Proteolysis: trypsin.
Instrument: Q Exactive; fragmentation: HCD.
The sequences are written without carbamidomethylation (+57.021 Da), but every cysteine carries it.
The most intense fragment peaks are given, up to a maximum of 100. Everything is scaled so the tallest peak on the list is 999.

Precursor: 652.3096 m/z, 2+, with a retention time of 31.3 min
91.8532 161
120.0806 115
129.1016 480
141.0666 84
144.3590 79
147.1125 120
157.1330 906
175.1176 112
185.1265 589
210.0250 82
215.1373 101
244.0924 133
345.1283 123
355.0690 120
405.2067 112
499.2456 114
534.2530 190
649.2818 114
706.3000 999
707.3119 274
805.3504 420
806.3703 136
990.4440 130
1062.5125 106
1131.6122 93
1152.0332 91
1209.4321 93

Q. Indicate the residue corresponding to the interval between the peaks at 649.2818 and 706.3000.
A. They sit 57.0182 apart, and that matches glycine (G) (residue mass 57.0215).

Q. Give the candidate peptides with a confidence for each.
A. ALENAVGDEGNSK 0.99

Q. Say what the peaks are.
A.
129.1016  y_1-H2O
147.1125  y_1
157.1330  a_2
185.1265  b_2
244.0924  int(EN)
405.2067  y_4
499.2456  b_5
534.2530  y_5
649.2818  y_6
706.3000  y_7
990.4440  y_10

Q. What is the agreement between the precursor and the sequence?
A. That is an error of -0.4 ppm, since the calculated m/z is 652.3099.